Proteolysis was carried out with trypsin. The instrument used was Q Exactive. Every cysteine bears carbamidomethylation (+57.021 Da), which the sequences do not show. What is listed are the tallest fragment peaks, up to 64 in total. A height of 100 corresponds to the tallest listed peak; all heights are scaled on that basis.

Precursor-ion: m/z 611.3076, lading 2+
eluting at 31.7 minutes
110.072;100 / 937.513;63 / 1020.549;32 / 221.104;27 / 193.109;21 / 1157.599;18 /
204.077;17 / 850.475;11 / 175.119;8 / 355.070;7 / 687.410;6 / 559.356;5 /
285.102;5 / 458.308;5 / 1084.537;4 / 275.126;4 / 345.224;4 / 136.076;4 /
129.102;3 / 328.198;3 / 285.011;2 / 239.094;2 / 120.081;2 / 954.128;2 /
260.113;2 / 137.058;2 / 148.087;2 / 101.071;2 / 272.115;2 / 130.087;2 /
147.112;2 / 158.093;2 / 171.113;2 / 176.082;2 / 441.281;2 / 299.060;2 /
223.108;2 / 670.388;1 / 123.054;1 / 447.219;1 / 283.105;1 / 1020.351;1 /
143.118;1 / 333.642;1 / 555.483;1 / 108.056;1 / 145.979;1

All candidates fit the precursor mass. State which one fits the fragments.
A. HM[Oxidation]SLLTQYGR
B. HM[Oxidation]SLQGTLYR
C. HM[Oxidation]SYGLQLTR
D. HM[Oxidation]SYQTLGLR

Which one? D, HM[Oxidation]SYQTLGLR.

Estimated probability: 99%
Peak annotations:
101.071,imm Q
110.072,imm H
136.076,imm Y
143.118,LG-CO internal
158.093,y1-NH3
171.113,LG internal
175.119,y1
221.104,b2-CH4SO
285.102,b2
328.198,y3-NH3
345.224,y3
441.281,y4-NH3
458.308,y4
559.356,y5
670.388,y6-NH3
687.410,y6
850.475,y7
937.513,y8
1020.549,y9-CH4SO
1084.537,y9